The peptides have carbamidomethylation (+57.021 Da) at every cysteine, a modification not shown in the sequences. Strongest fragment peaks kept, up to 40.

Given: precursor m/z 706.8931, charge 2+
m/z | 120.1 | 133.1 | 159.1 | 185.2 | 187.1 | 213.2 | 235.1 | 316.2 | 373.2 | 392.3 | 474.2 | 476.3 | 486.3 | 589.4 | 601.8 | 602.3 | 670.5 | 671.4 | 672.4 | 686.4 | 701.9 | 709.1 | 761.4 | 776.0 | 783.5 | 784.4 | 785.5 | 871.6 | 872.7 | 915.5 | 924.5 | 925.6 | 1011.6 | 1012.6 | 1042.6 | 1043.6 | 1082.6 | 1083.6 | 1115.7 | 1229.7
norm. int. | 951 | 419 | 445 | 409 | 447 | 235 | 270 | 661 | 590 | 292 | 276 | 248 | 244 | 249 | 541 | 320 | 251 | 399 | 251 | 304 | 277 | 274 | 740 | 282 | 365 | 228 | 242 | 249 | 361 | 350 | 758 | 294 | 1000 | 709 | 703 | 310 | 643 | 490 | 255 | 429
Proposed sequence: DALNESIAIIPTR
ID confidence: 90%
Not ruled out: none close
Modified residues: none
Formula: C61H105N17O21
Theoretical neutral mass: 1411.7671 Da
Precursor mass error: +3.2 ppm
Explained intensity: 17%
Source protein: MscS Mechanosensitive ion channel (Nmar_1773, A9A3W9)
Protein's organism: Nitrosopumilus maritimus
Fragment assignments: 159.1 = a2; 187.1 = b2; 373.2 = y3; 392.3 = y7++; 486.3 = y4; 670.5 = y6; 783.5 = y7; 784.4 = y7 iso1

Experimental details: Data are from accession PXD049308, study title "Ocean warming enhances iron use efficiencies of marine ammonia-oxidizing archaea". Taxonomy: Nitrosopumilus maritimus SCM1. Conditions of this sample: strain: SCM1; material: whole cells; medium: trace metal clean medium with 1 mM ammonia. Digestion: trypsin. Instrument for these spectra: Orbitrap Fusion. Fragments were measured at unit resolution, so match them within 0.5 m/z.